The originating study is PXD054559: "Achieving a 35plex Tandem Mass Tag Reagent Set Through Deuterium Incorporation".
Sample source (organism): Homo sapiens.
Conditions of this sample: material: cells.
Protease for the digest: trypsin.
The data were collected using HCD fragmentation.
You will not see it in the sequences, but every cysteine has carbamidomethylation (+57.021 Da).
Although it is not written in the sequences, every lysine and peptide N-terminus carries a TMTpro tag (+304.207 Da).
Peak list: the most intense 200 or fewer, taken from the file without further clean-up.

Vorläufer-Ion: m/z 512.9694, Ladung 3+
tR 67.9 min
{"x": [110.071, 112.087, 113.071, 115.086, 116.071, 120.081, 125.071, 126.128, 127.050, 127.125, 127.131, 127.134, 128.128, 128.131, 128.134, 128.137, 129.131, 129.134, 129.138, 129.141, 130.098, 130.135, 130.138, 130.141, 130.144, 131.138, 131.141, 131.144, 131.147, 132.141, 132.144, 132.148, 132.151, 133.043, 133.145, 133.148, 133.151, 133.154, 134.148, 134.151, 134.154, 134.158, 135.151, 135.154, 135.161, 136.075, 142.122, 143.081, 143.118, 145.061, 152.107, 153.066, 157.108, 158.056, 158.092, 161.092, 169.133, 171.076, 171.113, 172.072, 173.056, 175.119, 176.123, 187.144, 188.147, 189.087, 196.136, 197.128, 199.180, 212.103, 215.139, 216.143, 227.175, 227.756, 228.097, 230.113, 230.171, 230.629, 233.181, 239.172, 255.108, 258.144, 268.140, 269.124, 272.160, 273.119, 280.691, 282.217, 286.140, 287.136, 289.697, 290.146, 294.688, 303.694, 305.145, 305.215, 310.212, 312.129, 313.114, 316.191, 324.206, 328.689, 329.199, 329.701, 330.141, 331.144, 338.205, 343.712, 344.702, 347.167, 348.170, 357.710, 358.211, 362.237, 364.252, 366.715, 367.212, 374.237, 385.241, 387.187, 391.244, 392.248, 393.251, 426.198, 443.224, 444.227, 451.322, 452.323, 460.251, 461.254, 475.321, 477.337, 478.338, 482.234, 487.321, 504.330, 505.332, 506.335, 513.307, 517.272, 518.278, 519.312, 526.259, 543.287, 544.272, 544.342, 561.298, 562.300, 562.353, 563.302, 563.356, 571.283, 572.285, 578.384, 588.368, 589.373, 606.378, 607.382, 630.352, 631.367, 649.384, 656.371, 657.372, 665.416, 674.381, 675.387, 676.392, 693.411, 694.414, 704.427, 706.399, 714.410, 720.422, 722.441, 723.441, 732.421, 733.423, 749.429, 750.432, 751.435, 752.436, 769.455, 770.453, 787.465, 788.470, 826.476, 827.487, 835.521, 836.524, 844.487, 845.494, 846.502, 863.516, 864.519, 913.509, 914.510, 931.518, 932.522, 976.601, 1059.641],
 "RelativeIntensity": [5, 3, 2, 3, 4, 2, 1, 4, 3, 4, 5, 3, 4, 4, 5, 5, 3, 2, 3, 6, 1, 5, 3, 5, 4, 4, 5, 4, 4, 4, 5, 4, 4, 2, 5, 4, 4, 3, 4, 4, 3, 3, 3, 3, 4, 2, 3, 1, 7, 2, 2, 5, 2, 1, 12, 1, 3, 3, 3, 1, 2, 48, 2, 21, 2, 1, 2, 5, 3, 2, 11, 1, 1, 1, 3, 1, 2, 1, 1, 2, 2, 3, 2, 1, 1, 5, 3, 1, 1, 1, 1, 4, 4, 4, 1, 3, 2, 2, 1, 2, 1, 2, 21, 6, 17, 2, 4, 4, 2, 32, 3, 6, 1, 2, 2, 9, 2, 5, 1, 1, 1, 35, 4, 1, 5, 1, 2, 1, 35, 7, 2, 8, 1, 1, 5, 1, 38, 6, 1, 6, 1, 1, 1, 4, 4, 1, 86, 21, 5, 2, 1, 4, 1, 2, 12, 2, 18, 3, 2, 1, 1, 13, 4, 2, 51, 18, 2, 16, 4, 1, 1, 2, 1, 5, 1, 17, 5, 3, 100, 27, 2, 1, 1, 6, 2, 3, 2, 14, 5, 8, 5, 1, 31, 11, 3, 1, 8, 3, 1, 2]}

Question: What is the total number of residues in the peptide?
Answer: Number of residues: 12.

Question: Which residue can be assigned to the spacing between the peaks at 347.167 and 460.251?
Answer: The gap comes to 113.084. The residue that fits is leucine or isoleucine (L/I), residue mass 113.084.

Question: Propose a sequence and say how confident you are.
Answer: SLTSGLLTIGDR - firm, 99%

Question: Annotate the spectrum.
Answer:
b5	750.432
y5	561.298
y6	674.381
y1	175.119
b2	505.332
y4	460.251
b1	392.248
y3	347.167
b6	863.516
b5 isotope	751.435
int. LT-CO	187.144
y5 isotope	562.300
y6 isotope	675.387
b3	606.378
b5-H2O	732.421
y3-NH3	330.141
b4	693.411
a6	835.521
y6-H2O	656.371
y1-NH3	158.092
b3-H2O	588.368
int. LT	215.139
b6 isotope	864.519
y8	844.487
a2	477.337
y9	931.518
y4 isotope	461.254
int. GL-CO	143.118
reporter ion	129.141
b2 isotope	506.335
y7	787.465
y4-NH3	443.224
a5	722.441
int. LT-H2O	197.128
b2-H2O	487.321
reporter ion	128.134
y2-NH3	273.119
reporter ion	133.145
y8 isotope	845.494
reporter ion	128.137
b5-H2O isotope	733.423
reporter ion	130.135
a6 isotope	836.524
reporter ion	130.141
reporter ion	127.131
reporter ion	132.144
reporter ion	131.141
reporter ion	131.144
reporter ion	126.128
reporter ion	127.125
y6-H2O isotope	657.372
reporter ion	128.131
reporter ion	131.147
y5-H2O	543.287
reporter ion	132.141
reporter ion	134.148
reporter ion	134.151
reporter ion	128.128
y2	290.146
reporter ion	135.161
reporter ion	131.138
reporter ion	132.148
reporter ion	130.144
reporter ion	132.151
b4 isotope	694.414
reporter ion	133.148
y5-NH3	544.272
reporter ion	133.151
b1 isotope	393.251
reporter ion	133.154
y3 isotope	348.170
int. SGL	258.144
int. TS-H2O	171.076
tag ion	305.215
reporter ion	134.154
imm R-NH3	112.087
y9 isotope	932.522
reporter ion	127.134
b3 isotope	607.382
int. LL-CO	199.180
reporter ion	134.158
reporter ion	135.154
y9-H2O	913.509
y8-H2O	826.476
reporter ion	129.131
reporter ion	130.138
int. GL	171.113
reporter ion	135.151
int. SG-H2O	127.050
reporter ion	129.138
b3-H2O isotope	589.373
b5 2nd isotope	752.436
a4	665.416
reporter ion	129.134
a3	578.384
y6 2nd isotope	676.392
a1	364.252
int. LT-CO isotope	188.147
y1 isotope	176.123
y7 isotope	788.470
y3-NH3 isotope	331.144
int. GD	173.056
b8-H2O	1059.641
y6-H2O++	328.689
int. SG	145.061
y5 2nd isotope	563.302
y1-H2O	157.108
int. IGD	286.140
y9-H2O isotope	914.510
y7-H2O	769.455
int. TS-CO	161.092
int. LT isotope	216.143
b7	976.601
a5 isotope	723.441
y4-NH3 isotope	444.227
int. TIGD	387.187
int. GLLT	385.241
int. TS	189.087
int. LL	227.175
y8 2nd isotope	846.502
y4++	230.629
int. TIG	272.160
a2 isotope	478.338
y7-H2O isotope	770.453

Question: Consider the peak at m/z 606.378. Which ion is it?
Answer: m/z: 606.378 | Ion: b3 | Description: the first 3 residues (SLT), charge 1+